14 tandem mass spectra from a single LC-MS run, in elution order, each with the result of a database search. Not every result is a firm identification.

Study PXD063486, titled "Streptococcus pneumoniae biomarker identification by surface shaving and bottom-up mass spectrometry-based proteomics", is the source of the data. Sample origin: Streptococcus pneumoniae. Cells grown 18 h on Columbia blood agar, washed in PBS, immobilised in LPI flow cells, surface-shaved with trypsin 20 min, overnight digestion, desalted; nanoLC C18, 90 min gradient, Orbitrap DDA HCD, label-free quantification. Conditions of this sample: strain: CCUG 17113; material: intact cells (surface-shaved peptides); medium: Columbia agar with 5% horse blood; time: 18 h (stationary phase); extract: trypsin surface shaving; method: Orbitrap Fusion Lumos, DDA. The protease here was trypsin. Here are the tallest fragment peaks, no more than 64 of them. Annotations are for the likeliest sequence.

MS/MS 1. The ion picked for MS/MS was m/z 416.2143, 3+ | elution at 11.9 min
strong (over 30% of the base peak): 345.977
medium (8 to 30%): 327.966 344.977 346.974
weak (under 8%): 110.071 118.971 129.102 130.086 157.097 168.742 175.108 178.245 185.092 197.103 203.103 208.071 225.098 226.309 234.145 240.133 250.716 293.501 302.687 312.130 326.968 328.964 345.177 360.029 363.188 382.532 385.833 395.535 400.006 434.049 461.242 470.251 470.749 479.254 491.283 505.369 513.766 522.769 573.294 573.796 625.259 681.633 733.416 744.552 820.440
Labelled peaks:
110.071: Imm-H
129.102: y1-H2O
130.086: y1-NH3
175.108: a2
185.092: b2-H2O
203.103: b2
234.145: y2
302.687: y5++
312.130: internal-SHS
345.177: y3-H2O
363.188: y3
382.532: y10+++
470.251: y8-H2O++
479.254: y8++
491.283: y4
513.766: y9-H2O++
522.769: y9++
573.294: y10++
573.796: y10++ M+1
625.259: b6-H2O
733.416: y6
820.440: y7
Plausible peptides:
1) TTSHSEIKESK [99%]
Modified residues: none
Theoretical neutral mass: 1245.6201 Da
Error: +0.8 ppm
Cleavages seen: 9 of 10
Precursor neutral mass: 1245.621 Da
Order not shown by the fragments: S10-K11

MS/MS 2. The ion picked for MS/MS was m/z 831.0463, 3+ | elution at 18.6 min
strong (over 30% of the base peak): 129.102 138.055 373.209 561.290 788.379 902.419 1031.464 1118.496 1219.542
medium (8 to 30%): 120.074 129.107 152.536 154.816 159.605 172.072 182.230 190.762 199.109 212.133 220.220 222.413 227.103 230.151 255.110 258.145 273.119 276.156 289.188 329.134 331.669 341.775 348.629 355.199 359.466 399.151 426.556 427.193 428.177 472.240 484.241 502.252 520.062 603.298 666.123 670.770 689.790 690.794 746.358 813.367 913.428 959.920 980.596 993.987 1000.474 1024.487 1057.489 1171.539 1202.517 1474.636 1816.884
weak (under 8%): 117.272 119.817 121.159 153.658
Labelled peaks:
129.102: y1-H2O
172.072: b2
199.109: internal-PE-CO
227.103: internal-PE
230.151: internal-TK
255.110: b3-H2O
258.145: y2-H2O
273.119: b3
276.156: y2
355.199: y3-H2O
373.209: y3
427.193: b5-H2O
428.177: b5-NH3
484.241: y4-H2O
502.252: y4
603.298: y5
788.379: y7
902.419: y8
913.428: b9
959.920: y18++
1000.474: b10
1031.464: y9
1057.489: b11
1118.496: y10
1171.539: b12
1202.517: y11-NH3
1219.542: y11
1474.636: y14-NH3
Plausible peptides:
1) NGTATKPENSGNTTSENGQTEPEK [99%]
Modified residues: none
Theoretical neutral mass: 2490.1106 Da
Error: +2.6 ppm
Cleavages seen: 16 of 23
Organism: Streptococcus pneumoniae
Precursor neutral mass: 2490.117 Da
Order not shown by the fragments: N1-G2, A4-K6, P7-N9, G18-Q19, E23-K24

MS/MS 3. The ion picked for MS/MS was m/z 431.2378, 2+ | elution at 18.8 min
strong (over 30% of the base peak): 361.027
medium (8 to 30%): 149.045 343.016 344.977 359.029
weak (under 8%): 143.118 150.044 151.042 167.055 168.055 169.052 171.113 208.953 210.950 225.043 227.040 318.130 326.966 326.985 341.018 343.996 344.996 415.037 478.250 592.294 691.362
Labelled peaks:
143.118: a2
171.113: b2
478.250: y4
592.294: y5
691.362: y6
Plausible peptides:
1) AVVNTETK [90%]
Modified residues: none
Theoretical neutral mass: 860.4603 Da
Error: +0.8 ppm
Cleavages seen: 3 of 7
Precursor neutral mass: 860.461 Da
Order not shown by the fragments: A1-V2, T5-K8

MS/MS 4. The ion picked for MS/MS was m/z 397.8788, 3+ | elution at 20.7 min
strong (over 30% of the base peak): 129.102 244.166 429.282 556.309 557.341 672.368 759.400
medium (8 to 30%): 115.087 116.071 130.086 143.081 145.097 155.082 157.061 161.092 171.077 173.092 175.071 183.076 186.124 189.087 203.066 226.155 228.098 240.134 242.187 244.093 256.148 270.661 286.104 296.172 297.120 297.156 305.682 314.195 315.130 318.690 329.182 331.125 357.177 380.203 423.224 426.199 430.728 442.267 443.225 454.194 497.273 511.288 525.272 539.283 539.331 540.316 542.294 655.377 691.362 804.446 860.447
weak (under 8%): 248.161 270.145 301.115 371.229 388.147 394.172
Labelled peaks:
115.087: a2
116.071: y2-NH3++
129.102: y1-H2O
130.086: y1-NH3
143.081: b2
248.161: y2
525.272: y10++
691.362: y6
804.446: y7
Plausible peptides:
1) AASSAIDKAETK [90%]
Modified residues: none
Theoretical neutral mass: 1190.6143 Da
Error: +0.2 ppm
Cleavages seen: 4 of 11
Organism: Streptococcus pneumoniae
Precursor neutral mass: 1190.615 Da
Order not shown by the fragments: S3-A5, D7-E10, T11-K12
Another precursor seems to contribute: LKEANVATSDQGKPK (4+, m/z 397.22): b2 242.187, y2 244.166, b3 371.229, y4 429.282, b4 442.267, b5 556.309, y5 557.341, b6 655.377, y6 672.368, y7 759.400, y8 860.447

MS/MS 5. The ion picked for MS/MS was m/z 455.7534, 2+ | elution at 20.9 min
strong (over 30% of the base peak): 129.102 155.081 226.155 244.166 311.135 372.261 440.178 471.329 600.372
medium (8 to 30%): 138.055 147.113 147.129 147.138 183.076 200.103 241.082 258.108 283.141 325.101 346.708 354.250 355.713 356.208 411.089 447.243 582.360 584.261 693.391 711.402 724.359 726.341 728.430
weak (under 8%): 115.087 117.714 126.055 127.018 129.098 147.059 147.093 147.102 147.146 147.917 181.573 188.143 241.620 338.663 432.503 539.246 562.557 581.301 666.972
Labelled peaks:
129.102: y1-H2O
147.113: y1
155.081: a2
183.076: b2
200.103: internal-AQ
226.155: y2-H2O
244.166: y2
258.108: internal-QE
283.141: a3
311.135: b3
354.250: y3-H2O
355.713: y6-H2O++
356.208: y6-NH3++
372.261: y3
440.178: b4
447.243: parent-NH3++
471.329: y4
539.246: b5
582.360: y5-H2O
600.372: y5
711.402: y6-NH3
728.430: y6
Plausible peptides:
1) [Gln->pyro-Glu]-QAQEVKPK [99%]
Modified residues: cyclisation to pyroglutamate on the N-terminus
Theoretical neutral mass: 909.4920 Da
Error: +0.3 ppm
Cleavages seen: 6 of 7
Organism: Streptococcus pneumoniae
Precursor neutral mass: 909.492 Da
Order not shown by the fragments: Q1-A2

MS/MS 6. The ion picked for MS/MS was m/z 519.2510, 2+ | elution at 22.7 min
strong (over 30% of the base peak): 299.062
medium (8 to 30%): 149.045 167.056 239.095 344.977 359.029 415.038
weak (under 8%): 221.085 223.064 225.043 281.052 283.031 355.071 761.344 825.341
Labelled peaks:
761.344: y7-CH4SO
825.341: y7
Plausible peptides:
1) LVDETTGM[Oxidation]R [60%]
Precursor neutral mass: 1036.487 Da

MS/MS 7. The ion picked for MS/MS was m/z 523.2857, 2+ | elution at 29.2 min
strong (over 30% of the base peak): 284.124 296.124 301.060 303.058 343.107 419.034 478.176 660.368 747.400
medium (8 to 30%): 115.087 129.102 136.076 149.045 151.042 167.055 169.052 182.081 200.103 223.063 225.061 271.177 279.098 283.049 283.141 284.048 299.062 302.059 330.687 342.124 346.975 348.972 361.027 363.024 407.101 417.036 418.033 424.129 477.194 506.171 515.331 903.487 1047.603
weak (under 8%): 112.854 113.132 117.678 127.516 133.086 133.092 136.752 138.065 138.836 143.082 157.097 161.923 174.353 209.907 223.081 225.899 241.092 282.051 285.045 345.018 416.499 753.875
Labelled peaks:
115.087: a2
143.082: b2
200.103: b3
330.687: y6++
660.368: y6
747.400: y7
903.487: y9
Plausible peptides:
1) AAGVSPSTVTR [90%]
Modified residues: none
Theoretical neutral mass: 1044.5564 Da
Error: +0.5 ppm
Cleavages seen: 4 of 10
Organism: Streptococcus pneumoniae
Precursor neutral mass: 1044.557 Da
Order not shown by the fragments: P6-R11

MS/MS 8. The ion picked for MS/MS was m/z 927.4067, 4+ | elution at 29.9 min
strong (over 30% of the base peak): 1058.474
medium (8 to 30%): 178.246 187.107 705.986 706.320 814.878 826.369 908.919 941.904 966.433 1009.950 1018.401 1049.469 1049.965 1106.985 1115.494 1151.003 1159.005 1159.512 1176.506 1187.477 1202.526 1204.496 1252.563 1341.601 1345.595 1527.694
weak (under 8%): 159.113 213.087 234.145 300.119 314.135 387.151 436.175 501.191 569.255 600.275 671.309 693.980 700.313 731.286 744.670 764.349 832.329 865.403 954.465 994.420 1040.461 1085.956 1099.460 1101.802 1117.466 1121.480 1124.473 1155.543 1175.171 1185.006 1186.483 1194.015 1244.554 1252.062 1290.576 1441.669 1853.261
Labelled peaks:
159.113: a2
187.107: b2
213.087: internal-PD
234.145: y2
300.119: internal-SPD
314.135: internal-PDT
387.151: internal-PSDS
569.255: b6-H2O
600.275: y5
671.309: y12++
705.986: y20+++
706.320: y20+++ M+1
764.349: y14++
814.878: y15++
826.369: y7
865.403: y16++
908.919: y17++
954.465: y8
966.433: y18++
1009.950: y19++
1049.469: y20-H2O++
1049.965: y20-NH3++
1058.474: y20++
1106.985: y21-NH3++
1115.494: y21++
1155.543: y10
1159.005: y22++
1159.512: y22++ M+1
1176.506: a12
1186.483: b12-H2O
1187.477: b12-NH3
1194.015: y23-NH3++
1202.526: y23++
1204.496: b12
1252.062: y24++
1252.563: y24++ M+1
1341.601: y12
1527.694: y14
Plausible peptides:
1) VSPDTSSENTGEVSSNPSDSTTSVGESNKPEHNDSK [99%]
Modified residues: none
Theoretical neutral mass: 3705.5998 Da
Error: -0.6 ppm
Cleavages seen: 18 of 35
Organism: Streptococcus pneumoniae
Precursor neutral mass: 3705.598 Da
Order not shown by the fragments: V1-S2, P3-E12, S23-V24, G25-E26, S27-N28, P30-E31, H32-D34, S35-K36

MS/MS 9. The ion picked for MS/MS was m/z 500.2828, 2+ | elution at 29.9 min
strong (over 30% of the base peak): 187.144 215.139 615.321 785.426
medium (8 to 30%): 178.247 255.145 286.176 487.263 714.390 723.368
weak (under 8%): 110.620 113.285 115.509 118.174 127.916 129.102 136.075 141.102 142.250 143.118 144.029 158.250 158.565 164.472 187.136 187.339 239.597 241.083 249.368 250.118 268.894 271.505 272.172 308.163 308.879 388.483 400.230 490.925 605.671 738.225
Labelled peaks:
187.144: a2
215.139: b2
255.145: y2-NH3
272.172: y2
286.176: b3
308.163: y6++
400.230: y4
487.263: y5
615.321: y6
714.390: y7
785.426: y8
Plausible peptides:
1) TIAVQSGAPR [99%]
Modified residues: none
Theoretical neutral mass: 998.5509 Da
Error: +0.2 ppm
Cleavages seen: 6 of 9
Precursor neutral mass: 998.551 Da
Order not shown by the fragments: T1-I2, G7-A8, P9-R10

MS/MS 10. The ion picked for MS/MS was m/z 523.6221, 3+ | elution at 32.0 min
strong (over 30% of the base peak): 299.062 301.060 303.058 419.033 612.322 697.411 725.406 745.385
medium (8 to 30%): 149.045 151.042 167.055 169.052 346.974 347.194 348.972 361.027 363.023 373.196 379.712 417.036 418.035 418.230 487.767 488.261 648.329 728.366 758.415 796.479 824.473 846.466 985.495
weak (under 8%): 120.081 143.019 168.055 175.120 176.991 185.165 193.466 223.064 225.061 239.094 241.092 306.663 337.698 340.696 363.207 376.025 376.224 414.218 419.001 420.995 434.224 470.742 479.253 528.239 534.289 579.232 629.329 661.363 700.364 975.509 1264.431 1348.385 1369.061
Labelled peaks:
306.663: b7++
363.207: b8++
373.196: y8++
414.218: y9-NH3++
528.239: internal-PNSTGA
534.289: y6
612.322: b7
648.329: y7
697.411: a8
725.406: b8
745.385: y8
796.479: a9
824.473: b9
Plausible peptides:
1) ARAGAANIVPNSTGAAK [90%]
Modified residues: none
Theoretical neutral mass: 1567.8431 Da
Error: +0.9 ppm
Cleavages seen: 5 of 16
Precursor neutral mass: 1567.844 Da
Order not shown by the fragments: A1-N7, S12-K17

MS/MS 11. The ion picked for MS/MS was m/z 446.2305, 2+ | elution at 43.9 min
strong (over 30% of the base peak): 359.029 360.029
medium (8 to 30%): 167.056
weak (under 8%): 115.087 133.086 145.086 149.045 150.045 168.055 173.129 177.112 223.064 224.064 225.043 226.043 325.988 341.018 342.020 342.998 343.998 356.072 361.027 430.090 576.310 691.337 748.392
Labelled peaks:
173.129: a2
576.310: y5
691.337: y6
Plausible peptides:
1) SLDSNLSR [90%]
Modified residues: none
Theoretical neutral mass: 890.4458 Da
Error: +0.8 ppm
Cleavages seen: 2 of 7
Organism: Streptococcus pneumoniae
Precursor neutral mass: 890.446 Da
Order not shown by the fragments: S1-L2, S4-R8

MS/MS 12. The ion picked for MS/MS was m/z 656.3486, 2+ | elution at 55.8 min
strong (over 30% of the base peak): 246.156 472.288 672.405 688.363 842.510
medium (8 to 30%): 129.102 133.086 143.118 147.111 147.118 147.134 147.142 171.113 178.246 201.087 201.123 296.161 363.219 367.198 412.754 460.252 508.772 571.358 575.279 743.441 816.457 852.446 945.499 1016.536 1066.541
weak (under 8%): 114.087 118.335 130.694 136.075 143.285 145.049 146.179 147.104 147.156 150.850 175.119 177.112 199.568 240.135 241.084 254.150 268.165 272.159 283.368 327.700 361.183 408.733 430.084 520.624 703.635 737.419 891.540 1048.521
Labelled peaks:
175.119: y1
201.087: internal-AE
246.156: y2
268.165: a3
296.161: b3
361.183: y3
367.198: b4
408.733: y7++
460.252: y4
508.772: y9++
575.279: y5
688.363: y6
737.419: b7
816.457: y7
852.446: b8
945.499: y8
1016.536: y9
1048.521: b10-H2O
1066.541: b10
Plausible peptides:
1) [Gln->pyro-Glu]-QALAEKLDVDAR [99%]
Modified residues: cyclisation to pyroglutamate on the N-terminus
Theoretical neutral mass: 1310.6830 Da
Error: -0.3 ppm
Cleavages seen: 9 of 11
Organism: Streptococcus pneumoniae
Precursor neutral mass: 1310.683 Da
Order not shown by the fragments: Q1-L3

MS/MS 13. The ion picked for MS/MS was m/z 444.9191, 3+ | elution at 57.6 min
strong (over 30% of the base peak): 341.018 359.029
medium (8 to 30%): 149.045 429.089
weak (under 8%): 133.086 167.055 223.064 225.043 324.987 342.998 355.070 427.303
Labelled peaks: nothing assigned
Plausible peptides:
1) TEEIPFEVIKK [60%]
Precursor neutral mass: 1331.735 Da

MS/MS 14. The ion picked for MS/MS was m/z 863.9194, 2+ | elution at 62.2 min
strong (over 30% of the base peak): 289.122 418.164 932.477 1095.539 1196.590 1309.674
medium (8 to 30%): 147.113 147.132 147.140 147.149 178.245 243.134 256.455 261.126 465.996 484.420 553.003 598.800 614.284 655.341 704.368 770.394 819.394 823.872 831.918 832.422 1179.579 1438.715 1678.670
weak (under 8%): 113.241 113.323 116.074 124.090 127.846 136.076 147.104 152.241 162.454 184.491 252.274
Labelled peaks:
136.076: Imm-Y
598.800: y10++
614.284: b5-H2O
704.368: y6
819.394: y7
831.918: parent-CH4SO++
832.422: parent-CH4SO++ M+1
932.477: y8
1095.539: y9
1196.590: y10
Plausible peptides:
1) [Acetyl]-M[Oxidation]IEVTYIDASKNER [90%]
Modified residues: acetylation on the N-terminus and oxidation on M1
Theoretical neutral mass: 1725.8244 Da
Error: -0.1 ppm
Cleavages seen: 5 of 13
Organism: Streptococcus pneumoniae
Precursor neutral mass: 1725.824 Da
Order not shown by the fragments: M1-V4, A9-R14